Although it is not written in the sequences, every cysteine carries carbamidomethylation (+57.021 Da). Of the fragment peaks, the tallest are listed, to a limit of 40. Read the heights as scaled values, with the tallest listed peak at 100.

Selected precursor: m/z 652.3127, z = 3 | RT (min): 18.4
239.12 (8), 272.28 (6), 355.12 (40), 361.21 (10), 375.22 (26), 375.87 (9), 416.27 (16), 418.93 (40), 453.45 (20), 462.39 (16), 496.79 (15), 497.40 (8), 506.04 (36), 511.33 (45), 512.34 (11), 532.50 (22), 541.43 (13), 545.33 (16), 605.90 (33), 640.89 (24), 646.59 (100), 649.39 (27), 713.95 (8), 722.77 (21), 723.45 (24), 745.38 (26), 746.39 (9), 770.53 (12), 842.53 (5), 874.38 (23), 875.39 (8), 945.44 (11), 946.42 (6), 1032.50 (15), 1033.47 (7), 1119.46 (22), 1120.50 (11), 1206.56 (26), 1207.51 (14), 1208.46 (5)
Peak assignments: {"y2": 272.28, "b11+++": 361.21, "b7++": 375.22, "y4": 416.27, "b8++": 418.93, "b9-H2O++": 453.45, "b9++": 462.39, "b10-H2O++": 496.79, "b10++": 506.04, "b5": 511.33, "b5 M+1": 512.34, "b11-H2O++": 532.50, "b11++": 541.43, "y5": 545.33, "b12++": 605.90, "parent-H2O+++": 646.59, "b13++": 649.39, "y14-H2O++": 713.95, "y14++": 722.77, "y7": 745.38, "y7 M+1": 746.39, "b15++": 770.53, "b17++": 842.53, "y8": 874.38, "y8 M+1": 875.39, "y9": 945.44, "y9 M+1": 946.42, "y10": 1032.50, "y10 M+1": 1033.47, "y11": 1119.46, "y11 M+1": 1120.50, "y12": 1206.56, "y12 M+1": 1207.51}
Candidate: RAPADTHSSSAESIEGSPR, probability 99%
Chemical formula: C78H127N27O32; Error: +1.1 ppm; Explained intensity: 85%; Source protein: Arf-GAP with GTPase, ANK repeat and PH domain-containing protein 1 (Agap1, E9Q3K3); Order not shown by the fragments: R1-D5, T6-H7, G16-S17, P18-R19

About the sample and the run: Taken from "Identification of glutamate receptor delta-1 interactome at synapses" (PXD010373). Derived from Mus musculus. Experimental condition: strain: Swiss; material: brain synaptic membrane fraction; time: postnatal day 15; extract: immunoprecipitation, on-bead tryptic digest. Digestion: trypsin. Fragmentation: HCD; instrument: Orbitrap Fusion Lumos. Fragment m/z values are accurate only to about 0.5.